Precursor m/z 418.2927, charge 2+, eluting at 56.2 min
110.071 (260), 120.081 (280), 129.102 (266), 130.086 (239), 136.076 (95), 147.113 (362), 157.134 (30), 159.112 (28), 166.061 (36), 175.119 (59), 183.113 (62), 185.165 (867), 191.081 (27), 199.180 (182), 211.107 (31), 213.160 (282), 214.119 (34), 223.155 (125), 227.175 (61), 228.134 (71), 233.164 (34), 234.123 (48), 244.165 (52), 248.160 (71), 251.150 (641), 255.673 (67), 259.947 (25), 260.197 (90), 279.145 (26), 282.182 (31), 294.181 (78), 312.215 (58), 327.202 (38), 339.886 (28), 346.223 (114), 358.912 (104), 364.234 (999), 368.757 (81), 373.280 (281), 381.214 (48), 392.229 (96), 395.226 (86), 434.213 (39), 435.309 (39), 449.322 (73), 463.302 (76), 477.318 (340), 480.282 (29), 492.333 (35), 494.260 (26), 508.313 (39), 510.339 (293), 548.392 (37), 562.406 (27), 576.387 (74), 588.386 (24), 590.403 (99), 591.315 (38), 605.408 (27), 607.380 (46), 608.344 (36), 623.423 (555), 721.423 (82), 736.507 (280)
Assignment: VLLHLLK
Posterior probability: 50%
Runners-up: VILHLLK - 50%
Mass alone cannot separate the I and L versions.
Annotation (best match): 147.11 y1, 260.20 y2, 373.28 y3, 510.34 y4, 255.67 y4^2, 623.42 y5, 312.22 y5^2, 736.51 y6, 368.76 y6^2, 213.16 b2, 463.30 b4, 576.39 b5, 129.10 y1-H2O, 130.09 y1-NH3, 185.17 a2, 435.31 a4, 548.39 a5, 223.16 internal LH-CO, 251.15 internal LH, 364.23 internal LLH, 477.32 internal LLHL, 110.07 imm(H)
Probably co-isolated: ILQVSFK (2+, m/z 417.76): 227.18 b2, 294.18 y2, 381.21 y3, 480.28 y4, 608.34 y5, 721.42 y6

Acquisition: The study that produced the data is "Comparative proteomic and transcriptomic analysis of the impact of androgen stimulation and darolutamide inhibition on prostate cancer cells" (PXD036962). Origin (species): Homo sapiens. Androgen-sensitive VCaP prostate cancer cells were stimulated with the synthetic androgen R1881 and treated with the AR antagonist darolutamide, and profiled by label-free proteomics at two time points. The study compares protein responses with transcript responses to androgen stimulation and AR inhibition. Conditions of this sample: strain: VCaP; material: prostate cancer cell line. The proteins had been digested by trypsin. The instrument in this experiment was Q Exactive Plus; ions were fragmented by HCD.